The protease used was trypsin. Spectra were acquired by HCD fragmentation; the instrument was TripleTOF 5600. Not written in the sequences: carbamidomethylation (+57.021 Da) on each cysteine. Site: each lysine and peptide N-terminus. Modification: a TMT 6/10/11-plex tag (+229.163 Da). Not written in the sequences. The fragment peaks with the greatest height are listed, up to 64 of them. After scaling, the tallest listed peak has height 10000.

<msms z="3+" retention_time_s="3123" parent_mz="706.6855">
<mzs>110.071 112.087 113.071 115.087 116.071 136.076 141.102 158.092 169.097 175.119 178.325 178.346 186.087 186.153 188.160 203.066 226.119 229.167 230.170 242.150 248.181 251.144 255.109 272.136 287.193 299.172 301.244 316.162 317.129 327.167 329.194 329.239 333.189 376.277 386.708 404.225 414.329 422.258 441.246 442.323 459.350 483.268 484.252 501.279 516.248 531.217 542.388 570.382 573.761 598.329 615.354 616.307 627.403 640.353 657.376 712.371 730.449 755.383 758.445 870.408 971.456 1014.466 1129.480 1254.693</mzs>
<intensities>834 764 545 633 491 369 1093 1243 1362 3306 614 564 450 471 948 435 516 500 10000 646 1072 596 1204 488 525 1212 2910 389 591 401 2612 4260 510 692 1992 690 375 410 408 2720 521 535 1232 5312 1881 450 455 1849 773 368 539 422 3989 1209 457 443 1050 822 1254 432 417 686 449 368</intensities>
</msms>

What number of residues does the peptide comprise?
The peptide has 18 residues.

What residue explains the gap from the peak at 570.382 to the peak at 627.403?
A residue mass of 57.021, that of glycine (G), matches the observed gap of 57.021.

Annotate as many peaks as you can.
175.12 = y1 +R, 333.19 = y3 +GT, 404.23 = y4 +A, 501.28 = y5 +P, 251.14 = y5(2+), 657.38 = y6 +R, 329.19 = y6(2+), 386.71 = y7(2+) +D, 516.25 = y10(2+) +GSD, 573.76 = y11(2+) +D, 329.24 = b1 +V, 442.32 = b2 +L, 570.38 = b3 +Q, 627.40 = b4 +G, 758.45 = b5 +M, 158.09 = y1-NH3, 316.16 = y3-NH3, 483.27 = y5-H2O, 484.25 = y5-NH3, 640.35 = y6-NH3, 755.38 = y7-NH3, 870.41 = y8-NH3, 1014.47 = y10-NH3, 1129.48 = y11-NH3, 301.24 = a1, 414.33 = a2, 542.39 = a3, 730.45 = a5, 141.10 = int PA-CO, 169.10 = int PA, 186.09 = int QG, 203.07 = int SD, 226.12 = int PAG, 242.15 = int LQ, 272.14 = int DR, 299.17 = int LQG, 317.13 = int QGM, 327.17 = int PAGT, 112.09 = imm(R-NH3), 230.17 = intact tag

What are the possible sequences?
#1 VLQGMVDDGSDDRPAGTR: confident

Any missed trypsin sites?
No site was missed.

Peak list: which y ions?
y1, y3, y4, y5, y6, y7, y10 and y11.